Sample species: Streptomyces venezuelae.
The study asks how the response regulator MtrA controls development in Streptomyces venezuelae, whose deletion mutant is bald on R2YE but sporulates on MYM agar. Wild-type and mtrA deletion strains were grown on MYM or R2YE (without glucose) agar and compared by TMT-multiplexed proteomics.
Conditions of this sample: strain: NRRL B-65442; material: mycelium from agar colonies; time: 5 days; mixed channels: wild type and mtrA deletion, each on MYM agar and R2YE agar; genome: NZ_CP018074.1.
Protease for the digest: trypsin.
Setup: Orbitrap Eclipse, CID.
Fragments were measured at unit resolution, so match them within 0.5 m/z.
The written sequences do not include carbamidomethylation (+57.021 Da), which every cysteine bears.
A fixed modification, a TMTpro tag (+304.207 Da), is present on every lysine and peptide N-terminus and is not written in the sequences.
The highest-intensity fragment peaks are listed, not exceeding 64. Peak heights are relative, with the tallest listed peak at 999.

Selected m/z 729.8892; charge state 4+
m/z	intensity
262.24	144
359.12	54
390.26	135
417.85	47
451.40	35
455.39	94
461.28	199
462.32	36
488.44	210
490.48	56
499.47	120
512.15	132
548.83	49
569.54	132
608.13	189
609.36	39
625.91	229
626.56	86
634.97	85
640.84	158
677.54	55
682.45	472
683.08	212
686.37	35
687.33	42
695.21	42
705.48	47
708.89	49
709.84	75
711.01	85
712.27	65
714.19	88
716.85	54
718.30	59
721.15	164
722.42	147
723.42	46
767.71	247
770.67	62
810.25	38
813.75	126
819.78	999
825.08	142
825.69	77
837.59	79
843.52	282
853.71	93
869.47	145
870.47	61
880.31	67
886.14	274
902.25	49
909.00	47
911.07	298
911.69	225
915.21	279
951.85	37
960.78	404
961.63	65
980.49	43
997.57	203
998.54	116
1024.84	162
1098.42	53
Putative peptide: VDKGELLVAN[Deamidated]GDVQM[Oxidation]NYAQAR, probability 0.95
Source protein: 2-aminoethylphosphonate ABC transporter substrate-binding protein (DEJ46_25355, A0A5P2AV02)
Protein positions: 221-241
Species: Streptomyces venezuelae
Measured neutral mass: 2915.528 Da
Order not fixed by the main ion series: V1-E5, V8-A9, Y17-R21
Identified fragments: y8^2+ at 499.47, y9^2+ at 548.83, b5^2+ at 569.54, y5 at 608.13, b6^2+ or y11-H2O^2+ at 625.91, y11^2+ at 634.97, b7^2+ at 682.45, y6-NH3 at 705.48, y6 at 722.42, y6 iso1 at 723.42, b9^2+ at 767.71, b10^2+ or y15-H2O^2+ at 825.08, b11^2+ at 853.71, y7 at 869.47, y7 iso1 at 870.47, b12^2+ at 911.07, b13^2+ at 960.78, y8-NH3 at 980.49, y8 at 997.57, y8 iso1 at 998.54, b14^2+ at 1024.84, b15^2+ at 1098.42